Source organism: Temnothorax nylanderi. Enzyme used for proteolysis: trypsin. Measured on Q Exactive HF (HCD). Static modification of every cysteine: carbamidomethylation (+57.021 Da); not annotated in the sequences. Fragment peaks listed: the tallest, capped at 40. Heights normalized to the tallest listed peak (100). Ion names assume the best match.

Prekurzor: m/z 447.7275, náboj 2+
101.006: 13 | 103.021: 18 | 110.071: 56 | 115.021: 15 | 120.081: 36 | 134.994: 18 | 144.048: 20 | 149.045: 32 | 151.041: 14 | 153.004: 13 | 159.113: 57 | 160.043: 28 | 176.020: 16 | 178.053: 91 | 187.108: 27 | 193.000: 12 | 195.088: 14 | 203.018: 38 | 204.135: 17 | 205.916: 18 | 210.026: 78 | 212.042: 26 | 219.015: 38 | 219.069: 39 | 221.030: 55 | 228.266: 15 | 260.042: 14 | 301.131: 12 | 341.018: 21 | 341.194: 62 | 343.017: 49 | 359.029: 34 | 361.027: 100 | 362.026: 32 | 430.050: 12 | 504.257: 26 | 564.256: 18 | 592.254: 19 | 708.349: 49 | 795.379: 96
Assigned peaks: Imm-H at 110.07, Imm-F at 120.08, a2 at 159.11, b2 at 187.11, y2 at 204.14, y3 at 341.19, y4 at 504.26, y6 at 708.35, y7 at 795.38
Peptide call: VSGFYHGK
Chance of being right: 0.99
Also possible: -
Elemental formula: C42H59N11O11; Calculated mass: 893.4396 Da; Mass error: +1.0 ppm; Bond coverage: 5 of 7; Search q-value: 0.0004; Precursor neutral mass: 893.440 Da; Residues whose order the peaks leave open: G3-F4, G7-K8